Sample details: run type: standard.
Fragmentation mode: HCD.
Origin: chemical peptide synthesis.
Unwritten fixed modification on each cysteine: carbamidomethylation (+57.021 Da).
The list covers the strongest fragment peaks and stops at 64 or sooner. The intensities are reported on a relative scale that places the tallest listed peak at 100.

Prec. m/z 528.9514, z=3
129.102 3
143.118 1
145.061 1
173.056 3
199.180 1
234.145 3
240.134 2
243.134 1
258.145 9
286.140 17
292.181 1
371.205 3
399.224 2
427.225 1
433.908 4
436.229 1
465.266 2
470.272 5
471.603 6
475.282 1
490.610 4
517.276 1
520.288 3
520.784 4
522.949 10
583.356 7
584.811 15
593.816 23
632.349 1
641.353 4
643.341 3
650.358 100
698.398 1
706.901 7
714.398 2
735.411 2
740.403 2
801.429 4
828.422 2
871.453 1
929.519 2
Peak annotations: {"234.145": "y2 +SK", "371.205": "y3 +H", "470.272": "y4 +V", "583.356": "y5 +L", "292.181": "y5++", "714.398": "y6 +M", "801.429": "y7 +S", "929.519": "y8 +K", "465.266": "y8++", "593.816": "y10++ +EQ", "650.358": "y11++ +I", "433.908": "y11+++", "706.901": "y12++ +I", "471.603": "y12+++", "735.411": "y13++ +G", "490.610": "y13+++", "173.056": "b2 +DG", "286.140": "b3 +I", "399.224": "b4 +I", "871.453": "b8", "436.229": "b8++", "129.102": "y1-H2O", "520.288": "y9-H2O++", "520.784": "y9-NH3++", "584.811": "y10-H2O++", "641.353": "y11-H2O++", "427.225": "b8-H2O++", "145.061": "a2", "258.145": "a3", "522.949": "parent-H2O+++", "243.134": "internal IE"}
Putative peptide: DGIIEQKSMLVHSK [high]
Calculated mass: 1583.8341 Da
Mass error: -1.1 ppm
Explained intensity: 94%
Measured neutral mass: 1583.832 Da
Order not shown by the fragments: E5-Q6, S13-K14